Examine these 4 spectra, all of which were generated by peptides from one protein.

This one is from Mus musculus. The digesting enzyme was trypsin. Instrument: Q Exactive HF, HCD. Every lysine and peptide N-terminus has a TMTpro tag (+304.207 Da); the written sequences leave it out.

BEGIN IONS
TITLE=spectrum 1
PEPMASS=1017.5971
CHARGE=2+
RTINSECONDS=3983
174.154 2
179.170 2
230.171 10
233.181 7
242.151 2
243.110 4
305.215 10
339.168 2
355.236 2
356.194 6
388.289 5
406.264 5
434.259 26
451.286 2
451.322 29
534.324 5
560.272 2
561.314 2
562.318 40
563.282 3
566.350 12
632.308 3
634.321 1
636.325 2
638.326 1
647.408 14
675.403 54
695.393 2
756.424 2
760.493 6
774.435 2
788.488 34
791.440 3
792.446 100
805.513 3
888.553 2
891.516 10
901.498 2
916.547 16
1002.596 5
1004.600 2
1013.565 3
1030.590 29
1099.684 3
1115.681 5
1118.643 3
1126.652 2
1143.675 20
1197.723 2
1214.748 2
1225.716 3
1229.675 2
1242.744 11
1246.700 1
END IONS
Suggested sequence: EQLIQNLVPEDK, 99%
Marked peaks: int(QL) 242.151, int(QN) 243.110, cleaved tag 305.215, int(QLI) 355.236, int(IQN) 356.194, a1 406.264, b1 434.259, y1 451.322, a2 534.324, b2 562.318, y2 566.350, a3 647.408, b3 675.403, y3 695.393, a4 760.493, y4-H2O 774.435, b4 788.488, y4 792.446, a5 888.553, y5 891.516, b5 916.547, a6 1002.596, y6 1004.600, b6-NH3 1013.565, b6 1030.590, a7 1115.681, y7 1118.643, b7-NH3 1126.652, b7 1143.675, a8 1214.748, b8-NH3 1225.716, y8-NH3 1229.675, b8 1242.744, y8 1246.700

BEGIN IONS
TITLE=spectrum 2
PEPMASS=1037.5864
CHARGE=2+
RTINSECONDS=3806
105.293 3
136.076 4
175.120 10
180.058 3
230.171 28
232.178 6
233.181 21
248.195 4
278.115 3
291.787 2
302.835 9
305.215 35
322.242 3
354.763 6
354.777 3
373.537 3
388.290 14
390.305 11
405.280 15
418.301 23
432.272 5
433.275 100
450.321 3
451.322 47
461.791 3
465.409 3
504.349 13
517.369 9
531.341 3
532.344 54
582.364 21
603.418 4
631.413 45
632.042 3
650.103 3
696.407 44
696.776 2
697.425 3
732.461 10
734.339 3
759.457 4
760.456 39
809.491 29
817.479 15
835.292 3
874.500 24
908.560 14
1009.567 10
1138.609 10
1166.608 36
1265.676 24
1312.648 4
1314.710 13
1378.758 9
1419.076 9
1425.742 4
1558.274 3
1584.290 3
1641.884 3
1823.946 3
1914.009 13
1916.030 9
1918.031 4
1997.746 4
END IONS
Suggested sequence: QVVEGGYEVLNMK, 99%
Marked peaks: imm(Y) 136.076, int(GGY) 278.115, cleaved tag 305.215, a1 405.280, b1 433.275, y1 451.322, a2 504.349, b2 532.344, y2 582.364, a3 603.418, b3 631.413, y3 696.407, a4 732.461, b4 760.456, y4 809.491, b5 817.479, b6 874.500, y5 908.560, a8 1138.609, b8 1166.608, b9 1265.676, y9 1314.710, b10 1378.758, y10-H2O 1425.742, y12 1641.884

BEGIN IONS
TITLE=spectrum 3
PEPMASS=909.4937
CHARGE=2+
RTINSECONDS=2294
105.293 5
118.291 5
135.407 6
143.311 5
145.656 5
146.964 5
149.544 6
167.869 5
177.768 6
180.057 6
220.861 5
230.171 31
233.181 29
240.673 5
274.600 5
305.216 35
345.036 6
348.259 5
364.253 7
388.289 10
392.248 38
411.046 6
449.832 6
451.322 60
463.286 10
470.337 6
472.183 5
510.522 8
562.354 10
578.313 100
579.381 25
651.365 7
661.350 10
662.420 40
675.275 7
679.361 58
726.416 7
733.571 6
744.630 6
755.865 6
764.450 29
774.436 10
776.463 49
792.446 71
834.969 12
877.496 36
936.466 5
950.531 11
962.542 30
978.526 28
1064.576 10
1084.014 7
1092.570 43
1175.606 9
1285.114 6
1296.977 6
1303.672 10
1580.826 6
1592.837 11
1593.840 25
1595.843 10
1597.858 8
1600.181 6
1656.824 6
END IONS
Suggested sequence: SADTLWNM[+15.9949]QK, 99%
Marked peaks: cleaved tag 305.216, a1 364.253, b1 392.248, y1 451.322, b2 463.286, y2-NH3 562.354, b3 578.313, y2 579.381, a4 651.365, b4-H2O 661.350, y3-CH4SO 662.420, b4 679.361, y3 726.416, a5 764.450, b5-H2O 774.436, y4-CH4SO 776.463, b5 792.446, prec-CH4SO(2+) 877.496, a6 950.531, y5-CH4SO 962.542, b6 978.526, a7 1064.576, b7 1092.570, b8-CH4SO 1175.606, b9-CH4SO 1303.672

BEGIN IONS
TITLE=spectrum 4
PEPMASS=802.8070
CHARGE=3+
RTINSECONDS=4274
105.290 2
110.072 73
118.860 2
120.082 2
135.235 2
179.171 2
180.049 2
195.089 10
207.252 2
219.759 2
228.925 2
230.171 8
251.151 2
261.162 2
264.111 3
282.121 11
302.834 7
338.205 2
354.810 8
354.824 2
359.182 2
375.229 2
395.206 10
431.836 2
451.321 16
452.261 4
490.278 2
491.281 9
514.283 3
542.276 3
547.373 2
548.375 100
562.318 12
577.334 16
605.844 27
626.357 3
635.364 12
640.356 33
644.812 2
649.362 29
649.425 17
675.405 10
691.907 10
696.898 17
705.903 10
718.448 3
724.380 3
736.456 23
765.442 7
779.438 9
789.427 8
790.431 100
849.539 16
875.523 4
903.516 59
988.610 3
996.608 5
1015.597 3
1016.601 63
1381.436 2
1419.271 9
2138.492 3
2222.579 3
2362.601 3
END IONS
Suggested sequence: GEALDLLHGSLFLSTPK, 99%
Marked peaks: imm(H) 110.072, imm(F) 120.082, int(HG) 195.089, int(LH) 251.151, int(LF) 261.162, int(HGS-H2O) 264.111, int(HGS) 282.121, int(LHGS) 395.206, y1 451.321, b2 491.281, y2 548.375, b3 562.318, b8(2+) 577.334, b9(2+) 605.844, b10-H2O(2+) 640.356, b10(2+) 649.362, y3 649.425, b4 675.405, b11-H2O(2+) 696.898, b11(2+) 705.903, y4-H2O 718.448, y4 736.456, b12(2+) 779.438, b5 790.431, y5 849.539, a6 875.523, b6 903.516, a7 988.610, y6 996.608, b7 1016.601

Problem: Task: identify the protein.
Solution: L-lactate dehydrogenase C chain (Ldhc, P00342).

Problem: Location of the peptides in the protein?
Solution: EQLIQNLVPEDK (6-17), GEALDLLHGSLFLSTPK (60-76), QVVEGGYEVLNMK (233-245), SADTLWNMQK (319-328).

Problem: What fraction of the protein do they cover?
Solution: 52 of 332 residues, which is 16%.